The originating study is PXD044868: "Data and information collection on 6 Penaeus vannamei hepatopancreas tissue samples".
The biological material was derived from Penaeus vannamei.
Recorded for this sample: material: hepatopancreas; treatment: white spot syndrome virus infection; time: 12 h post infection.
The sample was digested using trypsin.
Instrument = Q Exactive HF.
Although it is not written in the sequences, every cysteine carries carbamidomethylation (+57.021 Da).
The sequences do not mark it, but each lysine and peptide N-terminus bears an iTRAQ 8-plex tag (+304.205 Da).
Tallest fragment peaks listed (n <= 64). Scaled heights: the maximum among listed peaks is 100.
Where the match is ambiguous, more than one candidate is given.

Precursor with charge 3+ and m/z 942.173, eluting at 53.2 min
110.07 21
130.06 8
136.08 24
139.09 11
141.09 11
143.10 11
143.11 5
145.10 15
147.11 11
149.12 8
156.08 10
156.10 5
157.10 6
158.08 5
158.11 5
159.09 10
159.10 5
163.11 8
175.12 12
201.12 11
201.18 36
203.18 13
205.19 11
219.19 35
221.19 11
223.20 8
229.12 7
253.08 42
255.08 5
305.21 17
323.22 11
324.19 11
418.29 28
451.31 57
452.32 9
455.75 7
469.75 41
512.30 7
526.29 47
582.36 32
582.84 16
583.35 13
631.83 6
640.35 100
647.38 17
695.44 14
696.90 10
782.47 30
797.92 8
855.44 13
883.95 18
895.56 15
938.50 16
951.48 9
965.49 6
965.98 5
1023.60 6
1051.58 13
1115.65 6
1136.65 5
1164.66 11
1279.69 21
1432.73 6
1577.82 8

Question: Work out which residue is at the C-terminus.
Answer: Lysine [K].

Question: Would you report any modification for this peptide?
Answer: Negative.

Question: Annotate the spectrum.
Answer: 451.31 [y1 +K] | 582.36 [y2 +M] | 695.44 [y3 +L] | 782.47 [y4 +S] | 895.56 [y5 +L] | 1115.65 [y7 +GY] | 1432.73 [y10 +SDD] | 647.38 [b3 +RAD] | 324.19 [b3 2+] | 938.50 [b5 +YQ] | 469.75 [b5 2+] | 1051.58 [b6 +L] | 526.29 [b6 2+] | 1164.66 [b7 +I] | 582.84 [b7 2+] | 1279.69 [b8 +D] | 640.35 [b8 2+] | 696.90 [b9 2+ +I] | 797.92 [b11 2+ +SD] | 855.44 [b12 2+ +D] | 883.95 [b13 2+ +G] | 965.49 [b14 2+ +Y] | 631.83 [b8-NH3 2+] | 1577.82 [b11-NH3] | 201.12 [int. IS] | 229.12 [int. ID] | 136.08 [immonium Y]

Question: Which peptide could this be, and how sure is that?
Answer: RADYQLIDISDDGYLSLMK, probability 0.99

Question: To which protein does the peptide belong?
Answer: Eukaryotic translation initiation factor 5A (C7M84_016357, M9WSX9), residues 88 to 106.

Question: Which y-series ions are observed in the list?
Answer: y1, y2, y3, y4, y5, y7 and y10.